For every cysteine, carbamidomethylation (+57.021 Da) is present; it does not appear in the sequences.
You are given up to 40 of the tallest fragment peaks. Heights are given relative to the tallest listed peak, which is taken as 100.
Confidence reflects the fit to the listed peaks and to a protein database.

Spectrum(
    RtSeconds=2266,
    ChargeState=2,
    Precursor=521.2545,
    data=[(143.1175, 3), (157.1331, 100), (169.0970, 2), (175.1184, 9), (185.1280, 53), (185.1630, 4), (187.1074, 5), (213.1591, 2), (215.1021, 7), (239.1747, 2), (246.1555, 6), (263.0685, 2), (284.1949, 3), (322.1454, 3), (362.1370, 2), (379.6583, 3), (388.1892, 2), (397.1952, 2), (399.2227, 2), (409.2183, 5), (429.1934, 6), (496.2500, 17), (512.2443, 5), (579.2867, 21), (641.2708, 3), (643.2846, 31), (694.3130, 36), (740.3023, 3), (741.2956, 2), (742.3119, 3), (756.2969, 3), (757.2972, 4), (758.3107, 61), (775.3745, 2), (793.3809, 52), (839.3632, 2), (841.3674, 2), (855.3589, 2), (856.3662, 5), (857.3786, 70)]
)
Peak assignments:
ion	m/z
a2	157.13
y1	175.12
b2	185.13
IV-CO internal	185.16
VD-CO internal	187.11
IV internal	213.16
VD internal	215.10
y2	246.16
DM(ox) internal	263.07
b3	284.19
y5²⁺	322.15
VDM(ox) internal	362.14
y6²⁺	379.66
y7-CH4SO²⁺	397.20
b4	399.22
y3	409.22
y7²⁺	429.19
y4	496.25
p-H2O²⁺	512.24
y5-CH4SO	579.29
y5	643.28
y6-CH4SO	694.31
y6-H2O	740.30
y6	758.31
y7-CH4SO	793.38
y7-H2O	839.36
y7	857.38
Assignment: AIVDM(ox)SYAR (99%)
Modifications: oxidation on M5; Chemical formula: C44H72N12O15S; Mass error: -1.6 ppm; Share of listed intensity explained: 94%; Bonds covered: 7 of 8; Taxon: Homo sapiens; Precursor neutral mass: 1040.494 Da

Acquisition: Taxonomy: Homo sapiens. enzyme=trypsin. These are HCD spectra.